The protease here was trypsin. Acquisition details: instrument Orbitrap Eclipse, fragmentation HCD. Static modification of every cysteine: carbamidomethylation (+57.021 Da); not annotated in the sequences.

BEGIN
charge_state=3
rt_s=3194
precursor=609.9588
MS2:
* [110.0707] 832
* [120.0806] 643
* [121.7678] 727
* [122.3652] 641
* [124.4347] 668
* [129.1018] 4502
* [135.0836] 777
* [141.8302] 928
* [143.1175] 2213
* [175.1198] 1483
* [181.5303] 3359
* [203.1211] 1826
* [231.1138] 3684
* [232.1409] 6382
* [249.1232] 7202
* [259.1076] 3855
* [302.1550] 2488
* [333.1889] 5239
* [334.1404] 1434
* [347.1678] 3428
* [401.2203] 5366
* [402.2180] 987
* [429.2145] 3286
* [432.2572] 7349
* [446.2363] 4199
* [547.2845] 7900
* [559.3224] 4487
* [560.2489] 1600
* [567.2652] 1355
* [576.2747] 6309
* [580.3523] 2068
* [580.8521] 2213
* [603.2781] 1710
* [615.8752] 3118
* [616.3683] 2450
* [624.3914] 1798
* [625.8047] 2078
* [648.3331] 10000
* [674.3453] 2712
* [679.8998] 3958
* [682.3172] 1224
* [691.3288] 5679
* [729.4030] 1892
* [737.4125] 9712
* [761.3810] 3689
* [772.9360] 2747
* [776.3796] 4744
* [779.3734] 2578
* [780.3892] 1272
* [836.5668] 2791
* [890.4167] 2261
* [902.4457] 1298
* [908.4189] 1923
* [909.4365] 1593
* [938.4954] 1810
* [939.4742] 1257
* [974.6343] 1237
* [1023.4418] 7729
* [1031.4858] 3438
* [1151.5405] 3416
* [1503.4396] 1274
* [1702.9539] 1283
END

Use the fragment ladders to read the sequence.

The precursor ion (m/z 609.9588, charge 3+) has a neutral mass of 1826.855 Da.

y series (read from the C-terminus; start 19.018, water plus a proton):
y1 175.1198: +156.1020 = R
y2 232.1409: +57.0211 = G
y3 333.1889: +101.0480 = T
y4 432.2572: +99.0683 = V
y5 547.2845: +115.0273 = D
y6 648.3331: +101.0486 = T
y7 779.3734: +131.0403 = M
y8 908.4189: +129.0455 = E
y9 1023.4418: +115.0229 = D
y10 1151.5405: +128.0987 = K
Between the last y ion and the whole peptide (MH+): 676.32 = a gap (residues unknown)

Sequence with mass gaps: <gap 676.32>KDEMTDVTGR.

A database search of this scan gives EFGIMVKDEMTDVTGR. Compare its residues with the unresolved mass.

Gap 676.32 -> EFGIMV (676.325)
The peptide's calculated mass is 1826.854 Da.

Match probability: 0.99
Matched peaks:
120.0806 immonium F
175.1198 y1
232.1409 y2
249.1232 a2
259.1076 b2-H2O
302.1550 int. GIM
333.1889 y3
334.1404 b3
401.2203 int. GIMV
429.2145 b4-H2O
432.2572 y4
547.2845 y5
560.2489 b5-H2O
567.2652 y10-H2O++
576.2747 y10++
625.8047 y11++
648.3331 y6
682.3172 y12-H2O++
691.3288 y12++
776.3796 y14++
779.3734 y7
902.4457 b8-H2O
908.4189 y8
1023.4418 y9
1031.4858 b9-H2O
1151.5405 y10
Probable co-eluting peptide: LRLGIAVIHGEAQDAESDLVDGR [z=4] - y3 347.1678, y4 446.2363, y5 559.3224, y6 674.3453, y7 761.3810